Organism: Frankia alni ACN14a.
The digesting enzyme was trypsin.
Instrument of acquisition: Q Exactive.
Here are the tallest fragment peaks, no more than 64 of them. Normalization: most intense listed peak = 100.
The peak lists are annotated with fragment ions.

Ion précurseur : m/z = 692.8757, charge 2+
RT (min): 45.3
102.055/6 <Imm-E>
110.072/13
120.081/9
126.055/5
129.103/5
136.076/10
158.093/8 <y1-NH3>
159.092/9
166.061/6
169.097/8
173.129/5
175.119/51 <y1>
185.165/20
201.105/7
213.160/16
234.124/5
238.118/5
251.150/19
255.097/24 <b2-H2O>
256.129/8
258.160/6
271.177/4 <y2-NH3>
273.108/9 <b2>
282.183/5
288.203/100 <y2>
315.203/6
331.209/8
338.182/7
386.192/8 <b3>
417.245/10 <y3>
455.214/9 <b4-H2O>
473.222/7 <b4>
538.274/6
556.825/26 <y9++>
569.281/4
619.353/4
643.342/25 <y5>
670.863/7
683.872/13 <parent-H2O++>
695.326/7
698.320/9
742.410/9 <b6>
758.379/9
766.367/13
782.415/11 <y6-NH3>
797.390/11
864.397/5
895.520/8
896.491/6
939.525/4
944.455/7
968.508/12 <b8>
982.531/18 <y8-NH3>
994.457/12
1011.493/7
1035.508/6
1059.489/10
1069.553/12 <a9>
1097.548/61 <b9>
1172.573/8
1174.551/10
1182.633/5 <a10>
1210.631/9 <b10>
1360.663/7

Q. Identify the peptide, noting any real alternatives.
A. [+42.0106]-TELSIRPEEIR, secure

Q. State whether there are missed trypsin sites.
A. No missed cleavages.

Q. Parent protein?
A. ATP synthase subunit alpha (atpA, Q0RDB2), residues 2 to 12.

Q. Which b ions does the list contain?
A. b2, b3, b4, b6, b8, b9 and b10.

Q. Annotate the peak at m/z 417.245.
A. m/z 417.245 is y3: the last 3 residues (EIR), charge 1+.